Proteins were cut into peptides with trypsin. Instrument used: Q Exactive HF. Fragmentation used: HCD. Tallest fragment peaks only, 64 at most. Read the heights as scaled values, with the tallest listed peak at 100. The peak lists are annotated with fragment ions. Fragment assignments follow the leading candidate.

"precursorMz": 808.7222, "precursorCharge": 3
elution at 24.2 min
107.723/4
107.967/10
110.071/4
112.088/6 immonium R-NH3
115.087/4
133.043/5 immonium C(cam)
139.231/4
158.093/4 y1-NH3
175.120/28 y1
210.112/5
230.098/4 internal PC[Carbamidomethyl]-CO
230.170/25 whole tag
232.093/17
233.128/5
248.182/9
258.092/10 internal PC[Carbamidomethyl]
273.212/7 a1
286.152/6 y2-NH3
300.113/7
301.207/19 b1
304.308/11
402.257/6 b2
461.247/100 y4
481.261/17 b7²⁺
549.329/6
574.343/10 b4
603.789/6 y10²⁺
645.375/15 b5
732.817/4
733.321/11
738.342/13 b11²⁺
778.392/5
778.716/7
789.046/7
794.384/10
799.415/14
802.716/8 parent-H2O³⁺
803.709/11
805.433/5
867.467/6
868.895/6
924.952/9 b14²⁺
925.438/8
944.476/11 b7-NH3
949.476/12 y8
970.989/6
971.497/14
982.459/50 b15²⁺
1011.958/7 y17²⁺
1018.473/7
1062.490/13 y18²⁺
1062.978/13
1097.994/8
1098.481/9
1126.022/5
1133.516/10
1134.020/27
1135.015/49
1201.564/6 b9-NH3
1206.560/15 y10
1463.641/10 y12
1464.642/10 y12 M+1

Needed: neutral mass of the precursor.
Take the m/z, subtract 1.00728, multiply what remains by 3, and you get 2423.145 Da.

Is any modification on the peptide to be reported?
Yes, as follows: a TMT 6/10/11-plex tag on the N-terminus, carbamidomethylation on C6, carbamidomethylation on C9 and carbamidomethylation on C11.

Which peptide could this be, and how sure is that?
[TMT6plex]-ATATAC[Carbamidomethyl]RPC[Carbamidomethyl]PC[Carbamidomethyl]PYIDASQR (firm)

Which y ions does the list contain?
y1, y4, y8, y10, y12, y17 and y18.

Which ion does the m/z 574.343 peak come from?
It is b4 at m/z 574.343: the first 4 residues (ATAT), charge 1+.

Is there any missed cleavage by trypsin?
There are none.